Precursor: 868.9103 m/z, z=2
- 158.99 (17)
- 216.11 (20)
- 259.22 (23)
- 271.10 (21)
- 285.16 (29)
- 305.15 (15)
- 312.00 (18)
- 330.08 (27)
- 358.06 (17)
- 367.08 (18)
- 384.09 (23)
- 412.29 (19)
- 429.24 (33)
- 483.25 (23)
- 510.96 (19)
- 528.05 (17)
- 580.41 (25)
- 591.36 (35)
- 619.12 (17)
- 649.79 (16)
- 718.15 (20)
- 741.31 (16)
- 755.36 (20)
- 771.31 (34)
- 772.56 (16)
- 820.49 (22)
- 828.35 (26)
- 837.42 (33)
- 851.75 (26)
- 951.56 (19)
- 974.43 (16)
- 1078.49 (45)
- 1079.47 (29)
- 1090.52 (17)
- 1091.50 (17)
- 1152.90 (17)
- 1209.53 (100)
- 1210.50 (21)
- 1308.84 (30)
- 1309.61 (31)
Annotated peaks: 305.15 y3 +ASK, 591.36 y6 +SQA, 820.49 y9 +ASA, 1078.49 y11 +EE, 1209.53 y12 +M, 158.99 b2 +AS, 216.11 b3 +G, 330.08 b4 +N, 429.24 b5 +V, 312.00 b4-H2O, 412.29 b5-NH3, 771.31 b8-NH3, 1079.47 y11 isotope, 1210.50 y12 isotope
Proposed peptide: ASGNVVMEEASASQAASK [99%]
Modified residues: none
Calculated mass: 1735.8047 Da
Precursor error: +0.8 ppm
Explained intensity: 44%
Species: Xenopus laevis
Order taken from the database: A1-S2, A10-A12, S13-A15, A16-K18

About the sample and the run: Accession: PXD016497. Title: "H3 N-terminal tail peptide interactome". Sample: Xenopus laevis. Digest: trypsin. Tandem mass spectra were obtained on Orbitrap Fusion by means of HCD fragmentation. MS2 resolution: low (0.5 m/z tolerance).